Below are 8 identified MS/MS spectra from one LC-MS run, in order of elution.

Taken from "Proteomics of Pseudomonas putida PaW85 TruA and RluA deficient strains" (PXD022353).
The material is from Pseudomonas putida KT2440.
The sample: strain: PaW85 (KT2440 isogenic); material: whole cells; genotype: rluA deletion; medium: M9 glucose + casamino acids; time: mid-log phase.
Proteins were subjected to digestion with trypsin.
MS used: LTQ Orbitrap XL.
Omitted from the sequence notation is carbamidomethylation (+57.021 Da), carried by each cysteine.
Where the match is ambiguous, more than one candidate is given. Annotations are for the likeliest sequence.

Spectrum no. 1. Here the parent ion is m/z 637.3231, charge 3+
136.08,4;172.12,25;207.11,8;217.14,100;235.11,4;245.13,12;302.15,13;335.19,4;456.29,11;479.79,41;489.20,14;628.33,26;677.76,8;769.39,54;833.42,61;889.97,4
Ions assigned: 335.19 = y3 +TSK; 769.39 = y13++; 833.42 = y15++ +GA; 889.97 = y16++ +I; 245.13 = b2 +MI; 302.15 = b3 +G; 217.14 = a2
ID: MIGAPEKETEVKFDTSK - 0.90
Formula: C83H136N20O29S | Residues the ladder does not order: P5-D14, T15-K17

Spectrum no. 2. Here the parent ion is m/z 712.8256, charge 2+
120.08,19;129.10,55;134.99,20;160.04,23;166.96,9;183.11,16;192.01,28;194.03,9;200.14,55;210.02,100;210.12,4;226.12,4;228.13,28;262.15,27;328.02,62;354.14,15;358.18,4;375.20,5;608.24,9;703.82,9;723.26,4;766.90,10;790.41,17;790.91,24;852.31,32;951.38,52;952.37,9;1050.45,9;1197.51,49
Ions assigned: 262.15 = y2 +SR; 608.24 = y5 +ACD; 852.31 = y7 +ED; 951.38 = y8 +V; 1050.45 = y9 +V; 1197.51 = y10 +F; 228.13 = b2 +QV; 375.20 = b3 +F; 210.12 = b2-H2O; 358.18 = b3-NH3; 200.14 = a2; 703.82 = prec-H2O++; 120.08 = Imm-F
ID: QVFVVEDACDSR - 0.99
Formula: C59H93N17O22S | Residues the ladder does not order: Q1-V2, E6-D7, A8-D10, S11-R12

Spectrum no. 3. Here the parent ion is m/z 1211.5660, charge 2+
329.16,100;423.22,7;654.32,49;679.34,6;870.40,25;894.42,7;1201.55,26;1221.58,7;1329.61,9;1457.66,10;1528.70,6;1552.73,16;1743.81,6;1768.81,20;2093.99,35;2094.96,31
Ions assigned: 423.22 = y3 +FEK; 679.34 = y5 +QQ; 894.42 = y7 +SQ; 1221.58 = y11; 1552.73 = y14 +TMV; 1768.81 = y16 +TD; 2093.99 = y19 +PLD; 329.16 = b3 +RGD; 654.32 = b6 +PLD; 870.40 = b8 +TD; 1201.55 = b11 +TMV; 1329.61 = b13 +GA; 1457.66 = b14 +Q; 1528.70 = b15 +A; 1743.81 = b17 +SQ
ID: RGDPLDTDTMVGAQASQQQFEK - 0.90
Formula: C100H160N30O38S | Residues the ladder does not order: R1-D3, P4-D6, T7-D8, T9-V11, G12-A13, S16-Q17, F20-K22

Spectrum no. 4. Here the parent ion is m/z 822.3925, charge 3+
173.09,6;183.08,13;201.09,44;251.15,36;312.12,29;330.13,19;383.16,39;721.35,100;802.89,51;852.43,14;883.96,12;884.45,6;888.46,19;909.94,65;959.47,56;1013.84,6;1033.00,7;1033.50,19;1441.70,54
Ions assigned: 1441.70 = y13; 721.35 = y13++; 802.89 = y14++ +Y; 852.43 = y15++ +V; 909.94 = y16++ +D; 959.47 = y17++ +V; 1033.00 = y18++ +F; 201.09 = b2 +EA; 330.13 = b3 +E; 183.08 = b2-H2O; 312.12 = b3-H2O; 383.16 = b4-H2O; 173.09 = a2
ID: EAEAFVDVYPQSGGTRVDYYAK - 0.90
Formula: C111H161N27O37 | Residues the ladder does not order: E1-A2, P10-K22

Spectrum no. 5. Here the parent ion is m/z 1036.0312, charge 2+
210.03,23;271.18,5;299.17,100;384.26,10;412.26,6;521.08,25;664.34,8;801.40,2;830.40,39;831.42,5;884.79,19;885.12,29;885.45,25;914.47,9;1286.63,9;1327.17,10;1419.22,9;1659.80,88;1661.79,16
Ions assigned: 664.34 = y6; 801.40 = y7 +H; 914.47 = y8 +L; 1286.63 = y12; 1659.80 = y15 +PFE; 830.40 = y15++; 299.17 = b3 +LGQ; 412.26 = b4 +I; 271.18 = a3; 384.26 = a4
ID: LGQIPFEGSLDLHGMTVEK - 0.90
Formula: C92H147N23O29S | Residues the ladder does not order: L1-Q3, P5-E7, G8-D11, G14-K19

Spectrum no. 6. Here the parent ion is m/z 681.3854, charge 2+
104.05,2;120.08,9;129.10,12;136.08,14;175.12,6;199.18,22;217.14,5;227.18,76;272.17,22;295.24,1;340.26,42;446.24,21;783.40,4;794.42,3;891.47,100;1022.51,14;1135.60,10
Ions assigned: 175.12 = y1 +R; 794.42 = y8; 891.47 = y9 +P; 446.24 = y9++; 1022.51 = y10 +M; 1135.60 = y11 +L; 227.18 = b2 +IL; 340.26 = b3 +L; 199.18 = a2; 104.05 = Imm-M; 120.08 = Imm-F
ID: ILLMPGSAFAVSR - 0.90
Formula: C62H104N16O16S | Residues the ladder does not order: G6-S12

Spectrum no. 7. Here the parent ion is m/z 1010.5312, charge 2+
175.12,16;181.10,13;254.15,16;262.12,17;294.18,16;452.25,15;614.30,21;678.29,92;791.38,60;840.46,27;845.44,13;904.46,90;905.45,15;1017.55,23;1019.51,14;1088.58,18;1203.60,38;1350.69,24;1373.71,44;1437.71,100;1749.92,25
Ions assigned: 175.12 = y1 +R; 678.29 = y8; 791.38 = y9 +I; 904.46 = y10 +I; 1017.55 = y11 +I; 1088.58 = y12 +A; 1203.60 = y13 +D; 1350.69 = y14 +F; 1437.71 = y15 +S; 614.30 = y8-CH4SO; 840.46 = y10-CH4SO; 1373.71 = y15-CH4SO; 254.15 = b3-H2O; 452.25 = b5-H2O
ID: ASIPTISFDAIIIGGGGAGM[Oxidation]R - 0.90
Formula: C88H146N24O28S | Residues the ladder does not order: A1-I6, G14-M20

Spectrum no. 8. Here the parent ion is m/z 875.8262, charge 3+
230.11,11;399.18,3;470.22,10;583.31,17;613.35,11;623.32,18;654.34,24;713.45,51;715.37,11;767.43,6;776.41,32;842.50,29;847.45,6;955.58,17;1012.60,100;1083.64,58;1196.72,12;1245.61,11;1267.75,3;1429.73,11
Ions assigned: 713.45 = y7; 842.50 = y8 +E; 955.58 = y9 +L; 1012.60 = y10 +G; 1083.64 = y11 +A; 1196.72 = y12 +I; 1267.75 = y13 +A; 776.41 = b6; 1245.61 = b11; 623.32 = b11++; 1429.73 = b13 +LA; 715.37 = b13++; 399.18 = internal PATE; 470.22 = internal PATEA; 583.31 = internal PATEAL
ID: YKGQWLPATEALAIAGLEPLTLAAK - 0.90
Formula: C123H197N29O34 | Residues the ladder does not order: Y1-L6, P7-A11, P19-K25